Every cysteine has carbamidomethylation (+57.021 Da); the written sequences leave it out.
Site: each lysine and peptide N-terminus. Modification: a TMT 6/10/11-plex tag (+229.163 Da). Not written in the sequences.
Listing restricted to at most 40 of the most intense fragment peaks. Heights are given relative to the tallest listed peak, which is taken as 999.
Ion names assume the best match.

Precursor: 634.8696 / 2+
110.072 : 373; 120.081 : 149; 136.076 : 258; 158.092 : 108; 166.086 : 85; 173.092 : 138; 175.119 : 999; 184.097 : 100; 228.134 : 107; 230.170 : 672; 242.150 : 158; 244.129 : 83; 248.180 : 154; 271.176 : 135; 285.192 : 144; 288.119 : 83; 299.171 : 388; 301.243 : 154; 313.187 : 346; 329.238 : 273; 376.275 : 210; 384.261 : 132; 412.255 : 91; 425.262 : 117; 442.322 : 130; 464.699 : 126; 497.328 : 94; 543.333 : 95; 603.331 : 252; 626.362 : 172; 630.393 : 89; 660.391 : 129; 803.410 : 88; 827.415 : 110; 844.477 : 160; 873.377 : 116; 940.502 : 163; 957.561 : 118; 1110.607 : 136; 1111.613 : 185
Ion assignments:
y1	175.119
y3	425.262
y6	827.415
y7	940.502
b1	329.238
b2	442.322
b5	844.477
b6	957.561
y1-NH3	158.092
a1	301.243
p-NH3^2	626.362
imm(H)	110.072
cleaved tag	230.170
Proposed peptide: VIWSELHR
Probability: 99%
PTMs: only the fixed ones
Precursor mass error: +0.5 ppm
Matched intensity: 47%
Bond coverage: 5 of 7
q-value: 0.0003
Species: Oceanidesulfovibrio marinus
Measured neutral mass: 1267.725 Da

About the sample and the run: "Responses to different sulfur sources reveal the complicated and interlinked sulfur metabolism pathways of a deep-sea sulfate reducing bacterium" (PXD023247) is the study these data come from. Taxonomy: Oceanidesulfovibrio marinus. Experimental condition: run type: fraction series; strain: CS1; material: cells. The digest was prepared with trypsin. How were the spectra acquired? On Q Exactive Plus, using HCD.